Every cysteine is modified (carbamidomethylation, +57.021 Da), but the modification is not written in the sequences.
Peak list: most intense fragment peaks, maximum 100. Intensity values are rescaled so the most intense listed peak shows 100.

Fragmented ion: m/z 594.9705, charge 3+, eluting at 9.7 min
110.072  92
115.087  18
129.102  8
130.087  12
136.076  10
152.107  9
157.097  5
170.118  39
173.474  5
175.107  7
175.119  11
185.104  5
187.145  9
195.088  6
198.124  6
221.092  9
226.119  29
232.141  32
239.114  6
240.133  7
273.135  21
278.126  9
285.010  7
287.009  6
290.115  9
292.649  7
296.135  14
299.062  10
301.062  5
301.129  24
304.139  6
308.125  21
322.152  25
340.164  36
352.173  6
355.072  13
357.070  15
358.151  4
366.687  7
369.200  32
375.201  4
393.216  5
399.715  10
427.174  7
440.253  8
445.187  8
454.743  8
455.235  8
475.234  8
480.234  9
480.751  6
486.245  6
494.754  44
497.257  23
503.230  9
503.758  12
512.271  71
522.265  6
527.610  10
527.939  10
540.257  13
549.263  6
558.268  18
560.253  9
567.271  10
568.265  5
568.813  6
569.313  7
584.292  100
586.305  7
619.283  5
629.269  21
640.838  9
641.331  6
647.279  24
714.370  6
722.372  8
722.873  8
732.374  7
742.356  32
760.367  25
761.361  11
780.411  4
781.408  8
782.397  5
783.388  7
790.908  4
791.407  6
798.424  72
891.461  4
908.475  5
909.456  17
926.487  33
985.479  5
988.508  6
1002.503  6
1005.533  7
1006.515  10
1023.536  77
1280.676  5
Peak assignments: 175.119 y1, 232.141 y2, 369.200 y3, 185.104 y3²⁺, 497.257 y4, 584.292 y5, 292.649 y5²⁺, 798.424 y6, 399.715 y6²⁺, 926.487 y7, 1023.536 y8, 512.271 y8²⁺, 568.813 y9²⁺, 1280.676 y11, 640.838 y11²⁺, 722.372 y12²⁺, 790.908 y13²⁺, 340.164 b3, 503.230 b4, 560.253 b5, 647.279 b6, 760.367 b7, 985.479 b9, 352.173 y3-NH3, 480.234 y4-NH3, 567.271 y5-NH3, 780.411 y6-H2O, 908.475 y7-H2O, 909.456 y7-NH3, 454.743 y7-H2O²⁺, 455.235 y7-NH3²⁺, 1005.533 y8-H2O, 1006.515 y8-NH3, 503.758 y8-NH3²⁺, 782.397 y13-NH3²⁺, 322.152 b3-H2O, 629.269 b6-H2O, 742.356 b7-H2O, 175.107 a2, 475.234 a4, 619.283 a6, 732.374 a7, 195.088 HG internal, 198.124 PQ-CO internal, 221.092 YG internal, 226.119 PQ internal, 239.114 TH internal, 273.135 HY-CO internal, 290.115 YGS-H2O internal, 301.129 HY internal, 308.125 YGS internal, 358.151 HYG internal, 440.253 PQK(+86.04) internal, 445.187 HYGS internal, 110.072 imm H, 136.076 imm Y, 569.313 y9²⁺ M+1, 722.873 y12²⁺ M+1, 791.407 y13²⁺ M+1
Peptide call: TTHYGSLPQK(+86.04)SQHGR (confidence 90%)
Modified residues: hydroxyisobutyrylation on K10
Calculated monoisotopic mass: 1781.8809 Da
Explained intensity: 73%
Bond coverage: 13 of 14
Protein: Myelin basic protein (Mbp, P04370)
Protein positions: 196-210
Precursor neutral mass: 1781.890 Da
Order not fixed by the main ion series: none

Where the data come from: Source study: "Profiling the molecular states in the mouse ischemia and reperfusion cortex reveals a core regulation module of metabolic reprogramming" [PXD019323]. Sample: Mus musculus. enzyme=trypsin. For these measurements the instrument was Q Exactive Plus and fragmentation was done by HCD.